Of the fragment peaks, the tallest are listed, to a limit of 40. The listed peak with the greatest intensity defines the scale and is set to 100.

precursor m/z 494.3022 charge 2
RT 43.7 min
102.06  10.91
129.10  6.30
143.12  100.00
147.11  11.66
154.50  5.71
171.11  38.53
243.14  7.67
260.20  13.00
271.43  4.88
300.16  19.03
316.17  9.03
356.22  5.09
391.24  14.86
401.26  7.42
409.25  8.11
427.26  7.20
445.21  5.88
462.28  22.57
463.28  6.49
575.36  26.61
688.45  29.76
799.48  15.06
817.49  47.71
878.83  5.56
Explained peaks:
imm E	102.06
y1-H2O+	129.10
a2+	143.12
y1+	147.11
b2+	171.11
int. LE	243.14
y2+	260.20
b3+	300.16
int. LAM	316.17
y3+	391.24
y7++	409.25
int. ELLA	427.26
y4+	462.28
y5+	575.36
y6+	688.45
y7-H2O+	799.48
y7+	817.49
Top candidate: GLELLAMLK
Conf.: confident, 99%
Mods: none; Precursor error: +6.5 ppm; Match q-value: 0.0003; From protein: Adenylylsulfate reductase subunit A (SAMN02745219_03058, A0A1M6L506); Residues: 533-541; Observed mass: 986.590 Da

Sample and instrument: Sampled organism(s): Desulfofundulus sp. TPOSR. Recorded for this sample: strain: TPOSR (DSM 110707); genome: GCF_011393055.1; material: cells; treatment: lactate (20 mM) as electron donor; time: mid-exponential phase. The protease here was trypsin. The spectra come from Orbitrap Exploris 480, and fragmentation was by HCD.